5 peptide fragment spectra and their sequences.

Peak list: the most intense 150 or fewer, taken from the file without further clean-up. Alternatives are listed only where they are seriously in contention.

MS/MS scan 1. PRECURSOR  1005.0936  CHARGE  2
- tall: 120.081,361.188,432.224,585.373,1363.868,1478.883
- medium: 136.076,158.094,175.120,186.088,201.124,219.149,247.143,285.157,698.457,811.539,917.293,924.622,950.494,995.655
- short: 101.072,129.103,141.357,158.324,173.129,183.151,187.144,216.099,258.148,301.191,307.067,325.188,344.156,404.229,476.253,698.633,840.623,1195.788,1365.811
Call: FVNAVDPASLALIIPIISR
Assignment confidence: high
Protein: TOG domain-containing protein (Tb10.389.0150, Q388R9); Residues: 1579-1597
What each peak is: 120.081 = F immonium, 158.094 = y1-NH3, 173.129 = internal-SL-CO, 175.120 = y1, 186.088 = internal-NA, 201.124 = internal-SL, 219.149 = a2, 247.143 = b2, 285.157 = internal-VNA, 344.156 = b3-NH3, 361.188 = b3, 404.229 = a4, 432.224 = b4, 585.373 = y5, 698.457 = y6, 811.539 = y7, 924.622 = y8, 995.655 = y9, 1195.788 = y11, 1363.868 = y13, 1478.883 = y14

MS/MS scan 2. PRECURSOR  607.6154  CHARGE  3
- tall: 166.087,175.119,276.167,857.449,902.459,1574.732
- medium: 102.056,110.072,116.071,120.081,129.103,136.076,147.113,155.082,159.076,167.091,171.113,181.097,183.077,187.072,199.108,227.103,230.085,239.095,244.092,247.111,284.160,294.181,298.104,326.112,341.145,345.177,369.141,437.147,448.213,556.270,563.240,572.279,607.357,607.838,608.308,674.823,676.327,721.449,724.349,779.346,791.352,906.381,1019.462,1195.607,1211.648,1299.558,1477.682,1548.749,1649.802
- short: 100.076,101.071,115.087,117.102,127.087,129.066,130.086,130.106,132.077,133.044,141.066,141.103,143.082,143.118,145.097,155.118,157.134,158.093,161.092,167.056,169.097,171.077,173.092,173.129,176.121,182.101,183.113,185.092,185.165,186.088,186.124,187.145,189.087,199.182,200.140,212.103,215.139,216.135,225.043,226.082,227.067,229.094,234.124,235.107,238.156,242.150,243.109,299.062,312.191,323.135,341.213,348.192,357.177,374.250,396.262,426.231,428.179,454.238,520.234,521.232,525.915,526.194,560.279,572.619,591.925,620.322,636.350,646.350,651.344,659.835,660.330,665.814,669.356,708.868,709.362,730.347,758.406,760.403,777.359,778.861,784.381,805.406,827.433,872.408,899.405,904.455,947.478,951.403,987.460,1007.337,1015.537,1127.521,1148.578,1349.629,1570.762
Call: VM[Oxidation]PENSKLDDLDGDTR
Assignment confidence: high
Protein: Nuclear migration protein nudC (Tb07.5F10.150, Q57UQ9); Residues: 235-250
What each peak is: 102.056 = E immonium, 158.093 = y1-NH3, 175.119 = y1, 176.121 = y1 iso1, 183.113 = b2-CH4SO, 247.111 = b2, 276.167 = y2, 323.135 = internal-PEN-H2O, 341.145 = internal-PEN, 428.179 = internal-PENS, 448.213 = y4, 556.270 = internal-PENSK, 563.240 = y5, 665.814 = y12-H2O++, 669.356 = internal-PENSKL, 674.823 = y12++, 676.327 = y6, 778.861 = y14-H2O++, 779.346 = y14-NH3++, 791.352 = y7, 906.381 = y8, 1019.462 = y9, 1477.682 = y13, 1574.732 = y14

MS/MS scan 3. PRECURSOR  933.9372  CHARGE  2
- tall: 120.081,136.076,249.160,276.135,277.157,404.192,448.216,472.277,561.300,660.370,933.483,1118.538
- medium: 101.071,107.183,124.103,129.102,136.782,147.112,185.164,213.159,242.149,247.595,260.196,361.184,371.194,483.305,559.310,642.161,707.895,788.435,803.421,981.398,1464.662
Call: LYAGDDNGC[Carbamidomethyl]LQVISGER
Assignment confidence: fairly high
Protein: Uncharacterized protein (Tb09.160.0720, Q38FW7); Residues: 109-125
What each peak is: 101.071 = Q immonium, 136.076 = Y immonium, 185.164 = internal-VI-CO, 213.159 = internal-VI, 242.149 = internal-LQ, 249.160 = a2, 277.157 = b2, 361.184 = y3, 448.216 = y4, 561.300 = y5, 660.370 = y6, 788.435 = y7

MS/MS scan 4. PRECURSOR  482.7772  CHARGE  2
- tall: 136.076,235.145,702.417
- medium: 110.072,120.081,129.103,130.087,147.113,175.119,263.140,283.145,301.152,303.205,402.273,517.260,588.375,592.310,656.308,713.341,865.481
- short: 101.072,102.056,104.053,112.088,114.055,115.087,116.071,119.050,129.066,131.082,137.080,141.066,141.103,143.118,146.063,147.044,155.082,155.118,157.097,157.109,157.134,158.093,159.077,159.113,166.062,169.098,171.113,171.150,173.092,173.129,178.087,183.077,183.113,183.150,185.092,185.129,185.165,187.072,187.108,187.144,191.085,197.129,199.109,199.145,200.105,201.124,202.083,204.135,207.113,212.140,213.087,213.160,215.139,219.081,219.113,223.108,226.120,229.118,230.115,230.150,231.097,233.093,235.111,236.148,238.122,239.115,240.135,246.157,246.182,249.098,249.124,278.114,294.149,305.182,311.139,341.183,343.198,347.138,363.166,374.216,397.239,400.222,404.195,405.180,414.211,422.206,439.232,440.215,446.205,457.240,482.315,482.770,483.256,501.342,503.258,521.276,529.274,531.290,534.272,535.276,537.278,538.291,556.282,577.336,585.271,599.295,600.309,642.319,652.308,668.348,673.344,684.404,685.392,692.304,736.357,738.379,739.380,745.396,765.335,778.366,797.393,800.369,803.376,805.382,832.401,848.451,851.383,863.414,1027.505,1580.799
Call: VYNSVVGVK
Assignment confidence: high
Protein: Autophagocytosis associated protein, putative (25N14.320, Q586I8); Residues: 13-21
What each peak is: 129.103 = y1-H2O, 130.087 = y1-NH3, 136.076 = Y immonium, 137.080 = Y immonium iso1, 147.113 = y1, 157.097 = internal-VG, 159.113 = internal-SV-CO, 169.098 = internal-SV-H2O, 171.150 = internal-VV-CO, 187.108 = internal-SV, 199.145 = internal-VV, 202.083 = internal-NS, 235.145 = a2, 236.148 = a2 iso1, 246.182 = y2, 263.140 = b2, 278.114 = internal-YN, 301.152 = internal-NSV, 303.205 = y3, 343.198 = y7-NH3++, 400.222 = internal-NSVV, 402.273 = y4, 446.205 = b4-H2O, 501.342 = y5, 588.375 = y6, 684.404 = y7-H2O, 685.392 = y7-NH3, 702.417 = y7, 848.451 = y8-NH3, 865.481 = y8

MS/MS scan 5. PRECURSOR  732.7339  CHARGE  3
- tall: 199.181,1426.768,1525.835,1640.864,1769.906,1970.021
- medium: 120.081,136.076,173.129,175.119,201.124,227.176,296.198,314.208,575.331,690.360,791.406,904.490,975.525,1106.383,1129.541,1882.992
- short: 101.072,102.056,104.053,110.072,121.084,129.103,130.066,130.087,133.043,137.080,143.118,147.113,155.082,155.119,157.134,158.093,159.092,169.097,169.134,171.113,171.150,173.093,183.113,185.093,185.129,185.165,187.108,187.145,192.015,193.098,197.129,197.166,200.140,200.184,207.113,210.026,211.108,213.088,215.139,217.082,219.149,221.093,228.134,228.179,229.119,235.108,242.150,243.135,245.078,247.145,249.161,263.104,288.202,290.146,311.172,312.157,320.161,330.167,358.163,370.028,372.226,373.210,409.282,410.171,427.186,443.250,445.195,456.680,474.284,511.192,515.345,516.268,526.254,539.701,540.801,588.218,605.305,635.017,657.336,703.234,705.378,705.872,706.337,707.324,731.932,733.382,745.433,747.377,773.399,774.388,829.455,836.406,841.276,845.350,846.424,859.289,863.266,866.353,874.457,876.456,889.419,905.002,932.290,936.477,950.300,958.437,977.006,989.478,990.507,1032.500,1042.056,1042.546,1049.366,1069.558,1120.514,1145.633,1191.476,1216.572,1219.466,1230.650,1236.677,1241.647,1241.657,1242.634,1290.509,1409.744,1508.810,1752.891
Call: LISLEDVPVNLEETEAIRR
Assignment confidence: high
Protein: PH domain-containing protein (Tb03.48O8.360, Q582W2); Residues: 615-633
What each peak is: 102.056 = E immonium, 157.134 = internal-AI-CO, 158.093 = y1-NH3, 169.134 = internal-VP-CO, 173.129 = internal-IS-CO, 175.119 = y1, 183.113 = internal-IS-H2O, 185.129 = internal-AI, 197.129 = internal-VP, 199.181 = a2, 200.140 = internal-NL-CO, 200.184 = a2 iso1, 201.124 = internal-IS, 215.139 = internal-LE-CO, 217.082 = internal-ED-CO, 227.176 = b2, 228.134 = internal-NL, 228.179 = b2 iso1, 243.135 = internal-LE, 245.078 = internal-ED, 296.198 = b3-H2O, 311.172 = internal-PVN, 312.157 = internal-DVP, 314.208 = b3, 330.167 = internal-SLE, 358.163 = internal-LED, 409.282 = b4-H2O, 443.250 = internal-ISLE, 445.195 = internal-SLED, 515.345 = y4, 705.378 = y12-NH3++, 745.433 = y6, 876.456 = y15-H2O++, 977.006 = y17-NH3++, 1042.056 = y18++, 1230.650 = y10, 1409.744 = y12-NH3, 1426.768 = y12, 1508.810 = y13-NH3, 1525.835 = y13, 1640.864 = y14, 1752.891 = b16, 1769.906 = y15, 1882.992 = y16, 1970.021 = y17

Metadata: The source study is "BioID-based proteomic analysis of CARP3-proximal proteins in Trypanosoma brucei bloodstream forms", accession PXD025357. The analysed material came from Trypanosoma brucei. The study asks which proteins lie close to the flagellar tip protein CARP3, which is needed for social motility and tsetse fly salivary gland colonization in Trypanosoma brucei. Protease for the digest: trypsin. What were the spectra measured on? Q Exactive. The peak lists were processed by MaxQuant, which moves fragments of known charge to their 1+ m/z.